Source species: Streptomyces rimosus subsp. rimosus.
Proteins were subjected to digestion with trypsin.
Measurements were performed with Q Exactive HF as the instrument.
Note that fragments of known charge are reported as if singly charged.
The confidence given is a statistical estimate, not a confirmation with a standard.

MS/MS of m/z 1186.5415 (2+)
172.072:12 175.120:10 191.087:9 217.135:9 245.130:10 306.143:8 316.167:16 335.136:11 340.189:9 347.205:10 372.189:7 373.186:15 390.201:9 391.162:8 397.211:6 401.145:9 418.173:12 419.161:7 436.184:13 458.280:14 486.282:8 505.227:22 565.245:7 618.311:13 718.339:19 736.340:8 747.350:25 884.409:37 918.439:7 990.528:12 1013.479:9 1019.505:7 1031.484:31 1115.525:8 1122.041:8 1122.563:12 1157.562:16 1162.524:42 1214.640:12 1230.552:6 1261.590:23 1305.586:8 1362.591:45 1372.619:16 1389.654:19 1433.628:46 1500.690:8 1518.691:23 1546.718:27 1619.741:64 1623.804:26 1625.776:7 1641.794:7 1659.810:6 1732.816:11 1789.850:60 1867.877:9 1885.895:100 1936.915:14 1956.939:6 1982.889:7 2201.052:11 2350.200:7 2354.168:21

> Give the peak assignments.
{"b2": 172.072, "b3": 335.136, "y3-H2O": 372.189, "y3": 390.201, "b4-H2O": 418.173, "b4-NH3": 419.161, "b4": 436.184, "y4": 505.227, "b5-H2O": 565.245, "y5": 618.311, "b7-NH3": 736.340, "y6": 747.350, "y7": 884.409, "y8-H2O": 1013.479, "y8": 1031.484, "y9": 1162.524, "y10": 1261.590, "y11-NH3": 1372.619, "y11": 1389.654, "y12-H2O": 1500.690, "y12": 1518.691, "y13": 1619.741, "y14": 1732.816, "y15": 1789.850, "b16": 1867.877, "y16": 1936.915, "b17": 1982.889}

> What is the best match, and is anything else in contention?
1. GNYTFGLTEQVMFHEIDQDK 99%

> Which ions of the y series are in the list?
y3, y4, y5, y6, y7, y8, y9, y10, y11, y12, y13, y14, y15 and y16.

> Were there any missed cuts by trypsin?
Missed cleavages: none.